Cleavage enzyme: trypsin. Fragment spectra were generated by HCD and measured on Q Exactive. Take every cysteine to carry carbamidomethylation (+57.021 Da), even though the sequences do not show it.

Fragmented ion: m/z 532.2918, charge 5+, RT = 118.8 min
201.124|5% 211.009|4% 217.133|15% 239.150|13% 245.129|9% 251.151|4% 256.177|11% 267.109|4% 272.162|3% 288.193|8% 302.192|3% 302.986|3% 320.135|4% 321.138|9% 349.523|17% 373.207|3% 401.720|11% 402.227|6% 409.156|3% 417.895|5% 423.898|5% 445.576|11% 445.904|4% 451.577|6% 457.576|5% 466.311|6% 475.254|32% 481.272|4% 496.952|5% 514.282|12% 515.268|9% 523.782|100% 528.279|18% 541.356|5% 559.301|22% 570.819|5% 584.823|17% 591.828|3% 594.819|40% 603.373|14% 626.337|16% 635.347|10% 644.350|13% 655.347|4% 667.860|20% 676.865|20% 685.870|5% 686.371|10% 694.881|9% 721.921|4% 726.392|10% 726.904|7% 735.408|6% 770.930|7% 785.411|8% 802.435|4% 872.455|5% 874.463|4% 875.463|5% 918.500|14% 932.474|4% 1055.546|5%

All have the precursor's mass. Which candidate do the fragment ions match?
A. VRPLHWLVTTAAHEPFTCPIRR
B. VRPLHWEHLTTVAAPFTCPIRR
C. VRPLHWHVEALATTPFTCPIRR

Choice B (VRPLHWEHLTTVAAPFTCPIRR).

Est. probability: 99%
Peak identities: 523.782 (y8++), 594.819 (y10++), 475.254 (y7++), 559.301 (y9++), 676.865 (b11-H2O++), 528.279 (b8++), 584.823 (b9++), 349.523 (y8+++), 626.337 (b10-H2O++), 217.133 (int. PF-CO), 918.500 (b7), 603.373 (b5), 644.350 (y11++), 239.150 (b2-NH3), 514.282 (b13+++), 401.720 (y6++), 256.177 (b2), 686.371 (y12-NH3++), 726.392 (b12-H2O++), 635.347 (b10++), 245.129 (int. PF), 694.881 (y12++), 515.268 (y8-NH3++), 785.411 (y6-NH3), 726.904 (b12-NH3++), 770.930 (b13++), 466.311 (b4), 735.408 (b12++), 541.356 (y4), 423.898 (b10+++), 685.870 (b11++), 201.124 (int. TV), 1055.546 (b8), 457.576 (b11+++), 932.474 (y7-NH3), 251.151 (int. LH), 267.109 (int. EH), 802.435 (y6), 409.156 (int. FTC), 373.207 (y9+++), 302.192 (b5++), 272.162 (int. TVA)